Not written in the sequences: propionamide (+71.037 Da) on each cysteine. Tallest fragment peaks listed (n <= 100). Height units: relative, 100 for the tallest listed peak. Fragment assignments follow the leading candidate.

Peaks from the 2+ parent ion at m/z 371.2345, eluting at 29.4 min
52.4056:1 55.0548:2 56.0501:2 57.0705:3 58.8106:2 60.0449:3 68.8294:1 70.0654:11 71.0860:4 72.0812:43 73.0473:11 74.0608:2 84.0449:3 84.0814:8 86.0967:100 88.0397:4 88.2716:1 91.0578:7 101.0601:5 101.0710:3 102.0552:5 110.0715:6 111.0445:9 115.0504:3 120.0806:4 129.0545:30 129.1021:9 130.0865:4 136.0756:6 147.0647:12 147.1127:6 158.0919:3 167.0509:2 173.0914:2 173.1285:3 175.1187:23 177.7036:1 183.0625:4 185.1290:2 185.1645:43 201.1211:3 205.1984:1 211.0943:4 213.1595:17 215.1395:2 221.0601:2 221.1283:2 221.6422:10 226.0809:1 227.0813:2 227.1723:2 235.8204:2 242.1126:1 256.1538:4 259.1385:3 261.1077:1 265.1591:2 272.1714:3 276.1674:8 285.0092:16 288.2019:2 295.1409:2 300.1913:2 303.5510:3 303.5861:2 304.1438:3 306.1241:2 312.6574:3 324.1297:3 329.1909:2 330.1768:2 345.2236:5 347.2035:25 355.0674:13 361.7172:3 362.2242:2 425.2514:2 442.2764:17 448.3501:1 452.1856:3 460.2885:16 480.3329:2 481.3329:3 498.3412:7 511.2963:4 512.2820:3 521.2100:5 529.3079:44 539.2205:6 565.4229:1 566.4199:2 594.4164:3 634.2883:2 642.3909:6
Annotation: 175.1187 (y(1)); 288.2019 (y(2)); 345.2236 (y(3)); 442.2764 (y(4)); 221.6422 (y(4)++); 529.3079 (y(5)); 265.1591 (y(5)++); 642.3909 (y(6)); 213.1595 (b(2)); 300.1913 (b(3)); 158.0919 (y(1)-NH3); 425.2514 (y(4)-NH3); 511.2963 (y(5)-H2O); 512.2820 (y(5)-NH3); 256.1538 (y(5)-H2O++); 185.1645 (a(2)); 362.2242 (parent-H2O++); 173.1285 (int. LS-CO); 201.1211 (int. LS); 242.1126 (int. SPG); 60.0449 (S immonium); 70.0654 (P immonium); 72.0812 (V immonium); 86.0967 (L/I immonium)
ID: VLSPGIR (confidence 99%)
PTMs: none | Molecular formula: C33H60N10O9 | Bonds covered: 6 of 6 | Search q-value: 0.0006 | From protein: RNA-directed DNA polymerase (EXOC3L2, A0AAA9RVT1) | Position in protein: 92-98 | Species: Bos taurus
Likely also present: DAHQSLLATR [z=3] - 276.1674 (y(2)); 324.1297 (b(3)); 347.2035 (y(3)); 452.1856 (b(4)); 460.2885 (y(4)); 539.2205 (b(5))

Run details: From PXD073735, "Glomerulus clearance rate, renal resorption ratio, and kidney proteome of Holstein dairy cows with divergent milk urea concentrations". The specimen is from Bos taurus. enzyme=trypsin. MS/MS acquired on Q Exactive HF.